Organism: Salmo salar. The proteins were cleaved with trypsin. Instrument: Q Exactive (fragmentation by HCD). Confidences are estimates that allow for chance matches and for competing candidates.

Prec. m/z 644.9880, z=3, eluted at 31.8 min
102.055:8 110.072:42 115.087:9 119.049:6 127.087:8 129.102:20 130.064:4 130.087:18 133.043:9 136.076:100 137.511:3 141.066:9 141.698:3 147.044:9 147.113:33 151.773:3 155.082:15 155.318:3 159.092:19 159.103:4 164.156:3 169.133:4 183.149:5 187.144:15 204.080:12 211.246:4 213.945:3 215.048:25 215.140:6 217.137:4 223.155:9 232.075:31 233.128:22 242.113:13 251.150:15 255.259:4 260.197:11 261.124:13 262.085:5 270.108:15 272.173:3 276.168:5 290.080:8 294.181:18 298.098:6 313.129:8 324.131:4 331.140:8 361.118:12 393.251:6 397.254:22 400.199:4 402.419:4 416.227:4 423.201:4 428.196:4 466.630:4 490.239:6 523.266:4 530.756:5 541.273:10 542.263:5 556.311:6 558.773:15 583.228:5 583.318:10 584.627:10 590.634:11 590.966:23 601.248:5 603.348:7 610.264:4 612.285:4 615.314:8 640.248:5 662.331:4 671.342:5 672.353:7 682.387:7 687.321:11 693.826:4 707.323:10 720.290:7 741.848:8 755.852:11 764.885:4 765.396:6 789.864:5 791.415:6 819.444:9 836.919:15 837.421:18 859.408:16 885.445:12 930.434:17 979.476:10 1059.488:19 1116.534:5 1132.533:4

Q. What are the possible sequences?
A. YPGSWLLHC[Carbamidomethyl]HVADHIK (confident, 99%)

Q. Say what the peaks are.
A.
147.113  y1
260.197  y2
397.254  y3
583.318  y5
682.387  y6
819.444  y7
979.476  y8
490.239  y8^2
1116.534  y9
558.773  y9^2
615.314  y10^2
764.885  y12^2
836.919  y14^2
885.445  y15^2
590.634  y15^3
261.124  b2
129.102  y1-H2O
130.087  y1-NH3
233.128  a2
242.113  PGS internal
313.129  GSW-H2O internal
324.131  ADH internal
331.140  GSW internal
423.201  HVAD internal
541.273  PGSWL internal
110.072  Imm-H
133.043  Imm-C(cam)
136.076  Imm-Y
159.092  Imm-W
590.966  y15^3 iso1
837.421  y14^2 iso1
Probably mixed in: AC[Carbamidomethyl]EAGMDYVFK, charge 2, m/z 645.78; its peaks: b2 232.075, y2 294.181, b3 361.118, y3 393.251, y4 556.311, y5 671.342, y8 930.434